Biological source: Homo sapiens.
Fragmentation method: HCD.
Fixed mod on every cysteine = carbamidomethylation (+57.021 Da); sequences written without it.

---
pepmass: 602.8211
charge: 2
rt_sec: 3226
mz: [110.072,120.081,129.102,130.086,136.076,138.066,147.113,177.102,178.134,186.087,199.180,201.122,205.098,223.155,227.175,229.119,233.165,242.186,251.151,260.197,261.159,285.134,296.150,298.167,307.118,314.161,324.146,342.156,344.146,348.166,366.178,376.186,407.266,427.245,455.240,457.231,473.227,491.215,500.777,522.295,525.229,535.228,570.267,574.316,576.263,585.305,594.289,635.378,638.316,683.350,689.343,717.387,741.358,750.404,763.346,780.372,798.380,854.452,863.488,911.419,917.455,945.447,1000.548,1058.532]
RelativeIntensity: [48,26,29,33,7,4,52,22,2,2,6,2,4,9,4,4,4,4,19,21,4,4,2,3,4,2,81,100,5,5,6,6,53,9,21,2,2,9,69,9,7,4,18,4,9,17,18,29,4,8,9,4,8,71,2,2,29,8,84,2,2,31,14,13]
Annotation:
y1 +K 147.113
y2 +L 260.197
y3 +F 407.266
y4 +D 522.295
y5 +L 635.378
y6 +D 750.404
y7 +L 863.488
y8 +H 1000.548
y8^2 500.777
y9^2 +F 574.316
b2 +GF 205.098
b3 +H 342.156
b4 +L 455.240
b5 +D 570.267
b6 +L 683.350
b7 +D 798.380
b8 +F 945.447
b8^2 473.227
b9 +L 1058.532
y1-H2O 129.102
y1-NH3 130.086
y2-H2O 242.186
b3-H2O 324.146
b7-H2O 780.372
a2 177.102
a3 314.161
a4 427.245
a8 917.455
internal LD-CO 201.122
internal HL-CO 223.155
internal LD 229.119
internal FL-CO 233.165
internal HL 251.151
internal FL 261.159
internal FH 285.134
internal DLD 344.146
internal HLD 366.178
internal LDF 376.186
internal LDLD 457.231
internal DLDF 491.215
H immonium 110.072
F immonium 120.081
Rank 1: GFHLDLDFLK, near certain, 99%
Modified residues: none; Calculated mass: 1203.6288 Da; Mass error: -1.0 ppm; Matched intensity: 88%; Cleavages seen: 9 of 9; Neutral mass: 1203.628 Da; Order not fixed by the main ion series: none